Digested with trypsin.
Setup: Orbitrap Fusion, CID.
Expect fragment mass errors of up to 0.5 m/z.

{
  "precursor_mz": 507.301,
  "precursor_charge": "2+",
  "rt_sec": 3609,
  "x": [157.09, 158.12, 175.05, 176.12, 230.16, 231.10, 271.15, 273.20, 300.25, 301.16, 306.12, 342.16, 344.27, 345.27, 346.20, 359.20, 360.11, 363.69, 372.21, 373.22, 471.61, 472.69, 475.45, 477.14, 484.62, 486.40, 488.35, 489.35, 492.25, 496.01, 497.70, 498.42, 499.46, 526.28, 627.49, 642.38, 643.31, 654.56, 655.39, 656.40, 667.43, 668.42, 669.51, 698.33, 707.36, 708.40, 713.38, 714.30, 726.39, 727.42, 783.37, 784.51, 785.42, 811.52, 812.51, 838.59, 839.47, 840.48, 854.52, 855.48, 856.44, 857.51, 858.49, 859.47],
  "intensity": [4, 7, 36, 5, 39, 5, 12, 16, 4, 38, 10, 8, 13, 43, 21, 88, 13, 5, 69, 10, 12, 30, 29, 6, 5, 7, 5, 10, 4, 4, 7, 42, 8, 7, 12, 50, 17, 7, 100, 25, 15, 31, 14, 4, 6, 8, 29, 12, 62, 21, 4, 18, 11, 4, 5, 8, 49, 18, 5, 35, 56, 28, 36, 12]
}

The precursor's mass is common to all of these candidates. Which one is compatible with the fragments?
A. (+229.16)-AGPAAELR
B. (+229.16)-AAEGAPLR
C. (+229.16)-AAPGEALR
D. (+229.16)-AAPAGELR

Answer C: (+229.16)-AAPGEALR. Count of matched b and y ions: 8 for A, 7 for B, 12 for C and 8 for D.

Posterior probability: 0.99
Identified fragments: 157.09 y1-H2O | 158.12 y1-NH3 | 175.05 y1 | 271.15 y2-NH3 | 273.20 a1 | 301.16 b1 | 342.16 y3-NH3 | 344.27 a2 | 359.20 y3 | 360.11 y3 13C | 372.21 b2 | 373.22 b2 13C | 488.35 y4 | 498.42 parent-H2O++ | 526.28 b4 | 642.38 y6 | 643.31 y6 13C | 655.39 b5 | 656.40 b5 13C | 698.33 a6 | 708.40 b6-H2O | 713.38 y7 | 714.30 y7 13C | 726.39 b6 | 727.42 b6 13C | 811.52 a7 | 839.47 b7 | 840.48 b7 13C